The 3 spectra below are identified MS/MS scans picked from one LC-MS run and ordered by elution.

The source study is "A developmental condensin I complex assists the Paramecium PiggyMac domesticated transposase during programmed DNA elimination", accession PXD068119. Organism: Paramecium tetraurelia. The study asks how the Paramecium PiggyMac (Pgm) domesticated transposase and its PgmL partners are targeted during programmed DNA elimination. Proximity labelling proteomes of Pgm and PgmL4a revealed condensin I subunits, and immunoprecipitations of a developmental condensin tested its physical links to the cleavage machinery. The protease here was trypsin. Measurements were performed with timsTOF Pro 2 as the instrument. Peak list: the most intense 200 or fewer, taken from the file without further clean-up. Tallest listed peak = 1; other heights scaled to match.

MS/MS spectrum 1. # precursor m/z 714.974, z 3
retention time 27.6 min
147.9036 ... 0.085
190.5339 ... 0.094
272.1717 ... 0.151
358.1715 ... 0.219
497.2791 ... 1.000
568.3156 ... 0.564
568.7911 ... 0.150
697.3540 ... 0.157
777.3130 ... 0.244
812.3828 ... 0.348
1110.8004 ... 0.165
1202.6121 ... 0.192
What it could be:
#1 TQQIEQEDDDEDEAPQPR (0.90)
From protein: RRM domain-containing protein (GSPATT00034202001, A0C1Q8)
Residues: 275-292
Protein's organism: Paramecium tetraurelia
Neutral mass: 2141.900 Da
Explained peaks: 272.17 y2, 497.28 y4, 568.32 y5, 697.35 y6, 812.38 y7, 358.17 b3

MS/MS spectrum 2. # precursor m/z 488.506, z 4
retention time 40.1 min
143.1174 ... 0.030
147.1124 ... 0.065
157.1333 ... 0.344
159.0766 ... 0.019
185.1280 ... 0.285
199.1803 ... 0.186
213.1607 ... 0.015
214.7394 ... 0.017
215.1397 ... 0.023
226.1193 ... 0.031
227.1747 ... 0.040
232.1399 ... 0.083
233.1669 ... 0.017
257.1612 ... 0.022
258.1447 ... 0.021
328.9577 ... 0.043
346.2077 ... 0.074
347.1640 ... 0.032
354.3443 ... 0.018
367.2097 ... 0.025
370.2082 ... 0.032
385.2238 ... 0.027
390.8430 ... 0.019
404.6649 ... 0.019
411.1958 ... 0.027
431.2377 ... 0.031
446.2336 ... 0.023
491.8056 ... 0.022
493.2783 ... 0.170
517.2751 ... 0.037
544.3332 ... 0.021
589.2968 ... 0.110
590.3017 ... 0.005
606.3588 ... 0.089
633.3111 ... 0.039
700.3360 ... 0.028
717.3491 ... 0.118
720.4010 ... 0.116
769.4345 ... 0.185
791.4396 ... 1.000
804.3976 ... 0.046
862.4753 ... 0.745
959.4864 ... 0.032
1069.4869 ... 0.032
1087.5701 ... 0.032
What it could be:
#1 QVRPNEDETLPQIHFK (0.90)
From protein: Uncharacterized protein (GSPATT00028121001, A0BEW9)
Residues: 206-221
Protein's organism: Paramecium tetraurelia
Neutral mass: 1949.995 Da
Explained peaks: 147.11 y1, 431.24 y3, 544.33 y4, 769.43 y6, 385.22 y6^2, 1069.49 b9, 367.21 b3-NH3, 232.14 b4-H2O^2, 411.20 b7-H2O^2

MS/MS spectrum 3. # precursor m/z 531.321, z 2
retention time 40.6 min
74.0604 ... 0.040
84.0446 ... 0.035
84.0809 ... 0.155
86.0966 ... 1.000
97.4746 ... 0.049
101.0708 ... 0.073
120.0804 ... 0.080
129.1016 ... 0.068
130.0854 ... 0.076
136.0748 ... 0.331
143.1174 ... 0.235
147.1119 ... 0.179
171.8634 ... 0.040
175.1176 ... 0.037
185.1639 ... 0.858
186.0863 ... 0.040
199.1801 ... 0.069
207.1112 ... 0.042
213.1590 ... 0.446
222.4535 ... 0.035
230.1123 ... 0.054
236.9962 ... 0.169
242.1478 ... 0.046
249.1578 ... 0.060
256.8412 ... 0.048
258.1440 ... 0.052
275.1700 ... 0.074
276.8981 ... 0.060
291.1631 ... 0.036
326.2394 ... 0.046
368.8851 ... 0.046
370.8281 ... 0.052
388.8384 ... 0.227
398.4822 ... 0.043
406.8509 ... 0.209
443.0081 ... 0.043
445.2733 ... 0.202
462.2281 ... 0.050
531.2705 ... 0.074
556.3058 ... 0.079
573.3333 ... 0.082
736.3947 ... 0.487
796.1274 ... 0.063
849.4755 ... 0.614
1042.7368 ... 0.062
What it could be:
#1 VLIYQGIQK (0.99)
From protein: Uncharacterized protein (GSPATT00022774001, A0E2T5)
Residues: 347-355
Protein's organism: Paramecium tetraurelia
Neutral mass: 1060.627 Da
Explained peaks: 147.11 y1, 275.17 y2, 445.27 y4, 573.33 y5, 736.39 y6, 849.48 y7, 213.16 b2, 326.24 b3, 129.10 y1-H2O, 130.09 y1-NH3, 258.14 y2-NH3, 556.31 y5-NH3, 185.16 a2, 186.09 QG internal, 242.15 IQ internal, 84.04 Imm-Q-NH3, 84.08 Imm-K-NH3, 86.10 Imm-L/I, 101.07 Imm-Q, 136.07 Imm-Y